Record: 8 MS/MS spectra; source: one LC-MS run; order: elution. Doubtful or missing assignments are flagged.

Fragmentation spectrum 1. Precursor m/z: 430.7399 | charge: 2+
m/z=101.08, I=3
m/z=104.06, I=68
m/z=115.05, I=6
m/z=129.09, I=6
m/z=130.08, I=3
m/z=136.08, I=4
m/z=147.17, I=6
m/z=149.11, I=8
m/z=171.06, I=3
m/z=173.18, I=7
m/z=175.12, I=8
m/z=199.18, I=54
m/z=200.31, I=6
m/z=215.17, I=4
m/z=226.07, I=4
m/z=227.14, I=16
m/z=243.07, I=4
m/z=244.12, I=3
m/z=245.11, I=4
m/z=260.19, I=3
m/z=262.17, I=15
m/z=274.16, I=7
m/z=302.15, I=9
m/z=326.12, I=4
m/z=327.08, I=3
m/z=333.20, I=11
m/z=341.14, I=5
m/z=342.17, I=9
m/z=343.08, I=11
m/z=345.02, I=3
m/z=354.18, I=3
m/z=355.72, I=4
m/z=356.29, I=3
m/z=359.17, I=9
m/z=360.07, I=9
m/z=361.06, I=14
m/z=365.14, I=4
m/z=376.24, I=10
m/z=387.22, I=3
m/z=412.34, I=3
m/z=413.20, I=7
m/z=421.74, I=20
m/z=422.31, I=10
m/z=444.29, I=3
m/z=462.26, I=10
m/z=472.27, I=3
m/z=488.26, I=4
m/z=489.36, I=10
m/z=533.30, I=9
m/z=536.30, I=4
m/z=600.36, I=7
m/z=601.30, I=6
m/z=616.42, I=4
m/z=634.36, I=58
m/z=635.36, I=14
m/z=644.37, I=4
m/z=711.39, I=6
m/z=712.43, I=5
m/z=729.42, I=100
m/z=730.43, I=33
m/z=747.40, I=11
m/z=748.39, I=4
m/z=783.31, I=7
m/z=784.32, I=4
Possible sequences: {"LLTAEADK": "99%"}
PTMs: none | Precursor error: +0.2 ppm | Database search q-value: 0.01 | Precursor neutral mass: 859.465 Da
Marked peaks: {"y1-18": 129.09, "y1": 147.17, "a2": 199.18, "b2": 227.14, "y2-17": 245.11, "y2": 262.17, "y3": 333.20, "parent-18^2": 421.74, "y4-18": 444.29, "y4": 462.26, "y5": 533.30, "y6": 634.36, "y6 iso1": 635.36, "y7-18": 729.42, "y7-18 iso1": 730.43, "y7": 747.40, "y7 iso1": 748.39}

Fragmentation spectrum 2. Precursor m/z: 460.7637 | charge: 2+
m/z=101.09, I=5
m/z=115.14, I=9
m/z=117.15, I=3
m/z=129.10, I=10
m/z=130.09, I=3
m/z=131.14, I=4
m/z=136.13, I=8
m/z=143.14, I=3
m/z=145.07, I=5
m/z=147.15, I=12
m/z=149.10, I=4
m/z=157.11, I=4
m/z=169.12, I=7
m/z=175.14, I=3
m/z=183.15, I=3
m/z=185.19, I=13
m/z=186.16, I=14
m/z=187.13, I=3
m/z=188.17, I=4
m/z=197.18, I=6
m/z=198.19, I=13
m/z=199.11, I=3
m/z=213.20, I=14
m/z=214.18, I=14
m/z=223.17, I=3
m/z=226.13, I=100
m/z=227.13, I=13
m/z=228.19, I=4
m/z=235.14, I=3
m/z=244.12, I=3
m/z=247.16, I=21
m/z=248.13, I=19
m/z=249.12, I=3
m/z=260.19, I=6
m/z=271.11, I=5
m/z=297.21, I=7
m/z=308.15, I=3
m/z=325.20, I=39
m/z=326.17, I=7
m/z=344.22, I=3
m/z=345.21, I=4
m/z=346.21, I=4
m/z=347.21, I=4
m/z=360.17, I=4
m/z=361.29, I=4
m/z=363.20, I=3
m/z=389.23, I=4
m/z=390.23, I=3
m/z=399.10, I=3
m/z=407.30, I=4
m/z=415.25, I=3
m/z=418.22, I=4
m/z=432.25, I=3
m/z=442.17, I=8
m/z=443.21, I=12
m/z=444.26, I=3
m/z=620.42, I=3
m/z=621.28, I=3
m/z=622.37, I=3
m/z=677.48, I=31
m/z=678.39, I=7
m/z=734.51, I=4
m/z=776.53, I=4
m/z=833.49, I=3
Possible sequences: {"SGVGNVFIK": "98%"}
PTMs: none | Precursor error: +0.1 ppm | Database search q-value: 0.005 | Precursor neutral mass: 919.513 Da
Marked peaks: {"a2": 117.15, "y1-18": 129.10, "b2": 145.07, "y1": 147.15, "b3-18": 226.13, "b3": 244.12, "y2": 260.19, "y3": 407.30, "b5": 415.25, "y5": 620.42, "y6": 677.48, "y6 iso1": 678.39, "y7": 776.53, "y8": 833.49}

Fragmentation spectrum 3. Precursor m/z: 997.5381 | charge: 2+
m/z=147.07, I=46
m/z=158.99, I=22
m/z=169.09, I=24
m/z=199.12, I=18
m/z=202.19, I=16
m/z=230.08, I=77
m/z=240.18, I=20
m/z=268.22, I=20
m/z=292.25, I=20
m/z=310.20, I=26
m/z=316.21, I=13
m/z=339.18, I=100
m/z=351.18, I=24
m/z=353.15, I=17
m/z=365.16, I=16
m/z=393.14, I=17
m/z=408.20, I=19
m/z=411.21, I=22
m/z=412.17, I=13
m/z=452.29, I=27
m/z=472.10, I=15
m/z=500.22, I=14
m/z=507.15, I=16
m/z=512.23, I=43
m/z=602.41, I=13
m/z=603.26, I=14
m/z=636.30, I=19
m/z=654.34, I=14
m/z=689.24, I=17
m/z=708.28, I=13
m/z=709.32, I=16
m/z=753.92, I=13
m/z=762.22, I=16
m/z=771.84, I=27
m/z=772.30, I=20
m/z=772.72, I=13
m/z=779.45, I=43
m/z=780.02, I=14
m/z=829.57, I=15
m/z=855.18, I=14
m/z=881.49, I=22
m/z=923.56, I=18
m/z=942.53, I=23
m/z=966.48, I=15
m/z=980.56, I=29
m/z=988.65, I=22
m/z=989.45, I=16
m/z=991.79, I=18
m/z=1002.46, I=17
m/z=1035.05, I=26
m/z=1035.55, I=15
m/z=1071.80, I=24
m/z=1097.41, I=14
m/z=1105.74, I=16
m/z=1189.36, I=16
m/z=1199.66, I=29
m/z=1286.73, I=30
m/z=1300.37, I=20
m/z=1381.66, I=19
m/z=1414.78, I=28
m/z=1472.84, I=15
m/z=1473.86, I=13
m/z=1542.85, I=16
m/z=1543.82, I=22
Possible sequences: {"[Gln->pyro-Glu]-QVQLQQSGAELVRPGSSVK": "85%"}
PTMs: cyclisation to pyroglutamate on the N-terminus | Precursor error: +1.2 ppm | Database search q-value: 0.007 | Precursor neutral mass: 1993.062 Da
Marked peaks: {"y1": 147.07, "y3-17": 316.21, "b3": 339.18, "b4": 452.29, "y9^2": 472.10, "b6 or y14^2": 708.28, "y15^2": 771.84, "y8": 829.57, "b9": 923.56, "y9": 942.53, "parent-18^2": 988.65, "b10-17": 1035.55, "y12": 1199.66, "y13": 1286.73, "y14": 1414.78, "y15": 1542.85}

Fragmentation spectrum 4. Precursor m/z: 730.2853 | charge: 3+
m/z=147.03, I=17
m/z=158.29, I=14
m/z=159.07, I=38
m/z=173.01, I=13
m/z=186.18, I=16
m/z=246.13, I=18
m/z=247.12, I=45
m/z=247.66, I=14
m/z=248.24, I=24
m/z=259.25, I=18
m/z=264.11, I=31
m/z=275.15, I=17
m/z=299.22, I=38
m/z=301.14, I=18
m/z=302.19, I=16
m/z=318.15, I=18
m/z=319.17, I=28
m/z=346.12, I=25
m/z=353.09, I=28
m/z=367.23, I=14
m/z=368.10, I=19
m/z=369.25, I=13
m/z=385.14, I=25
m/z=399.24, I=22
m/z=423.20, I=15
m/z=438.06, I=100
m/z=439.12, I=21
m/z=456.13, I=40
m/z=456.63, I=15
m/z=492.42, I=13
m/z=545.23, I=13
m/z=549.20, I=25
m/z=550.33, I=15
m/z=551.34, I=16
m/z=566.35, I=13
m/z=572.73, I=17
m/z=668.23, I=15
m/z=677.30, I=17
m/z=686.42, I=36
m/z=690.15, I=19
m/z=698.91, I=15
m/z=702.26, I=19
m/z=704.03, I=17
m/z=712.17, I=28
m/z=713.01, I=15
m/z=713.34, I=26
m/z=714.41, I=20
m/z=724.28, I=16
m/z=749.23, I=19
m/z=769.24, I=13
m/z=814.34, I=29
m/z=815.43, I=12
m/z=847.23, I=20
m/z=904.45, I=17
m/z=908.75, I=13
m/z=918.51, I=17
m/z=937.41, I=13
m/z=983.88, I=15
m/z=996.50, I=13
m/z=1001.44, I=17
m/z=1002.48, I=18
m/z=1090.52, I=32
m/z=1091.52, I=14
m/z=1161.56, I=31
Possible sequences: none found
Precursor neutral mass: 2187.834 Da

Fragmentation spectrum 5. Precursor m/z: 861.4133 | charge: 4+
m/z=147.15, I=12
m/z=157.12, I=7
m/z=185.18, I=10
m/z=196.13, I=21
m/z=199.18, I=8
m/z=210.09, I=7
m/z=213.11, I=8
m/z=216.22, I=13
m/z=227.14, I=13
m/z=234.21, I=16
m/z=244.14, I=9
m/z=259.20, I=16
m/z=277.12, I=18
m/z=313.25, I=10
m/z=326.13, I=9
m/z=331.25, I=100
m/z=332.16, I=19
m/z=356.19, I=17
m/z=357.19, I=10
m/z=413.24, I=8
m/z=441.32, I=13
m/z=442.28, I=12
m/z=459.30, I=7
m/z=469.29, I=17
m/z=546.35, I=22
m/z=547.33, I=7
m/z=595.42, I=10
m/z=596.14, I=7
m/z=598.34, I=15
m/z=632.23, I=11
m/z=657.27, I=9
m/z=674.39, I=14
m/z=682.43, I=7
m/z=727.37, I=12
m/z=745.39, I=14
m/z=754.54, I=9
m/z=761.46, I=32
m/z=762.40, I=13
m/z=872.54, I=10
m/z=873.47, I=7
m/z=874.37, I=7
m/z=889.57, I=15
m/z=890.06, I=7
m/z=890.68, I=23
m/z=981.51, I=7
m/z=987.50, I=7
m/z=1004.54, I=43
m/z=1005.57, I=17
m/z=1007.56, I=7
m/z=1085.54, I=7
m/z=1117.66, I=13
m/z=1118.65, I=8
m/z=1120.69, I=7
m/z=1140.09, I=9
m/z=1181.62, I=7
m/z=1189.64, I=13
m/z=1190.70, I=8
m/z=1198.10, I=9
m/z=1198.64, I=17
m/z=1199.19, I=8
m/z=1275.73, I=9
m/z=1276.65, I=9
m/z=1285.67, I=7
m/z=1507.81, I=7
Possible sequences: {"EM[Oxidation]PGSNIESSPEVEERPAVLSALDQSQSQPSK": "98%"}
PTMs: oxidation on M2 | Precursor error: +1.0 ppm | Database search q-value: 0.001 | Precursor neutral mass: 3441.624 Da
Marked peaks: {"y1": 147.15, "y2-18 or b4^2": 216.22, "y2": 234.21, "b2-18": 259.20, "b2": 277.12, "y3-18": 313.25, "y3": 331.25, "b3-18": 356.19, "b4-18": 413.24, "y4-18": 441.32, "y4": 459.30, "y5": 546.35, "y5 iso1": 547.33, "b6": 632.23, "y6": 674.39, "b7-18": 727.37, "b7": 745.39, "y7": 761.46, "y7 iso1": 762.40, "y8-17": 872.54, "b8": 874.37, "y8": 889.57, "y9-17": 987.50, "y9": 1004.54, "y9 iso1": 1005.57, "y20^2": 1085.54, "y10": 1117.66, "y10 iso1": 1118.65, "y22^2": 1198.10, "y12": 1275.73}

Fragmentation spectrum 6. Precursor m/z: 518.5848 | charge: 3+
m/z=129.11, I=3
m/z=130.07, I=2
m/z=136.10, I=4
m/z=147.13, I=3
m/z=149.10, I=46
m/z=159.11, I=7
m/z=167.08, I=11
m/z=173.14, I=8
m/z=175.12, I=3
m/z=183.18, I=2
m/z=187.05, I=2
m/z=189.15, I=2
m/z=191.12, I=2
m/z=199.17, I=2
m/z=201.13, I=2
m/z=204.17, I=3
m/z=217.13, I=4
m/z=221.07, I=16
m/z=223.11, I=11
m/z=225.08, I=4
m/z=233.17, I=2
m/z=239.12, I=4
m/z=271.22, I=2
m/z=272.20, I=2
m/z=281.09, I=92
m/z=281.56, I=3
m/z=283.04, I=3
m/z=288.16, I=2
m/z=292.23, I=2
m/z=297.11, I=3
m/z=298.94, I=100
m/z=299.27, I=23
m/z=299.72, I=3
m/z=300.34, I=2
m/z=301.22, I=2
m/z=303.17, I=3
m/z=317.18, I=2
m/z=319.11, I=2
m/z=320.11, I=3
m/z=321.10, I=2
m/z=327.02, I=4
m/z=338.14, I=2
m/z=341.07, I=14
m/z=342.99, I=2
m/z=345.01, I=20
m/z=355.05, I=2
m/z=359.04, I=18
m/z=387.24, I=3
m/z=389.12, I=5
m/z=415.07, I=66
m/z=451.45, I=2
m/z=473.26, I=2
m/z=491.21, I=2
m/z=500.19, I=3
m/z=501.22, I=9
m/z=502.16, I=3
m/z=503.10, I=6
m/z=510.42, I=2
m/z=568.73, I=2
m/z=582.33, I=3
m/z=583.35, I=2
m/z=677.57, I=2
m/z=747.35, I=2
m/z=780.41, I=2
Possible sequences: {"SLFAHDDSVMYLR": "65%"}
Precursor neutral mass: 1552.733 Da
Marked peaks: {"imm(Y)": 136.10, "a2": 173.14, "y1": 175.12, "b2-18": 183.18, "b2": 201.13, "y2": 288.16, "a3": 320.11, "y5^2": 341.07, "y4": 582.33, "y4 iso1": 583.35}

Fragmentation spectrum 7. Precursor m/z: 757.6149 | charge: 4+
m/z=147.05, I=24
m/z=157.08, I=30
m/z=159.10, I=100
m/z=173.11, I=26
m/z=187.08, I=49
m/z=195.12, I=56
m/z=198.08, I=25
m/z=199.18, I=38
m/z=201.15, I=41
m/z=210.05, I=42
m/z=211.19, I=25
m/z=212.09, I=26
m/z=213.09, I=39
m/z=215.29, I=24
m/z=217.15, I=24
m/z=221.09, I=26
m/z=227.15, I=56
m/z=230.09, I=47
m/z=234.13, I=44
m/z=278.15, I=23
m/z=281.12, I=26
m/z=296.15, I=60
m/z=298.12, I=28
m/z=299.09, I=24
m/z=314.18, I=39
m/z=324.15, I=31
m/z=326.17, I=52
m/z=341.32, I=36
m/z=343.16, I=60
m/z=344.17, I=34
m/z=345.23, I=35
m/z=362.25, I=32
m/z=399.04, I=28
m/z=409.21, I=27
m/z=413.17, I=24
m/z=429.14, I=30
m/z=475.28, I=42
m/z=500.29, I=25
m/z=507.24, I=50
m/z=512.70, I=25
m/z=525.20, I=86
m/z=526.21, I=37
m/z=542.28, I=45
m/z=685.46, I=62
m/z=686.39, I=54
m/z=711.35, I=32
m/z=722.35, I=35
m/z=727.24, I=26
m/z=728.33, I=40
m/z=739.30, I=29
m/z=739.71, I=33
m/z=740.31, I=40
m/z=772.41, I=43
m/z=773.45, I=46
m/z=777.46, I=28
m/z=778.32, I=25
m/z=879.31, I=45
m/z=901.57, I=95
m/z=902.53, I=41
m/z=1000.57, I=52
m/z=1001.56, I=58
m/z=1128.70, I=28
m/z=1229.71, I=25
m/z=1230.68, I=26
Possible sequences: {"GHTQTWPDTSSPEVM[Oxidation]QTQVESPLLQSK": "98%"}
PTMs: oxidation on M15 | Precursor error: +0.5 ppm | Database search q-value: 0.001 | Precursor neutral mass: 3026.430 Da
Marked peaks: {"y1": 147.05, "imm(W)": 159.10, "b2": 195.12, "y2-17": 217.15, "y2": 234.13, "b3-18": 278.15, "b3": 296.15, "y3": 362.25, "y4": 475.28, "b5-18": 507.24, "b9^2": 512.70, "b5": 525.20, "b5 iso1": 526.21, "y6": 685.46, "b6": 711.35, "y7": 772.41, "y8": 901.57, "y8 iso1": 902.53, "y9": 1000.57, "y10 or b20^2": 1128.70, "y11": 1229.71}

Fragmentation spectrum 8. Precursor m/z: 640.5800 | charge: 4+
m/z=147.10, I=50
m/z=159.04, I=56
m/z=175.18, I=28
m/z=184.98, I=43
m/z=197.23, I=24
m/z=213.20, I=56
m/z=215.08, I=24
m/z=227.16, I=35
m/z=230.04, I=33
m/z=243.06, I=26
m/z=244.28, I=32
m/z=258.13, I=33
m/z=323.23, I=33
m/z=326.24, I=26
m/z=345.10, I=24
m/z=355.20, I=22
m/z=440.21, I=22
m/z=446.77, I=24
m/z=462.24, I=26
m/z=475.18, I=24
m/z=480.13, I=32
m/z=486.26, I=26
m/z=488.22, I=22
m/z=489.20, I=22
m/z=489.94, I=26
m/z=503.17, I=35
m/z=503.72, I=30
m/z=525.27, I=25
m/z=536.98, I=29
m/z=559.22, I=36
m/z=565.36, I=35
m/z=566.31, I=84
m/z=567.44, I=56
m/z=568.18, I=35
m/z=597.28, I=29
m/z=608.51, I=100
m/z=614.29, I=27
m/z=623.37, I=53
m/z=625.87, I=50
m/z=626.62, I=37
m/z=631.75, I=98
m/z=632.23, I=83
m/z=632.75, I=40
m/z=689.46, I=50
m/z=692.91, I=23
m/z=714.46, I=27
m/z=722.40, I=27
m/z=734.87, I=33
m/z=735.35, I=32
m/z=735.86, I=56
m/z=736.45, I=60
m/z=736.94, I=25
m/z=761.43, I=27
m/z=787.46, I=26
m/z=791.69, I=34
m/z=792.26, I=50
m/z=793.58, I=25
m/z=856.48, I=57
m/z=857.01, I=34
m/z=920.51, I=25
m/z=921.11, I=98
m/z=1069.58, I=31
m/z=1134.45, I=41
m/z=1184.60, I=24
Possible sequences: none found
Precursor neutral mass: 2558.291 Da

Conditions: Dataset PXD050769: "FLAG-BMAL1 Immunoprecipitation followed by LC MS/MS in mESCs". The sample analysed here came from Mus musculus. The peptides come from proteins digested with trypsin. Mass spectrometer: LTQ Orbitrap. Fragmentation method: HCD. MS2 resolution: low (0.5 m/z tolerance).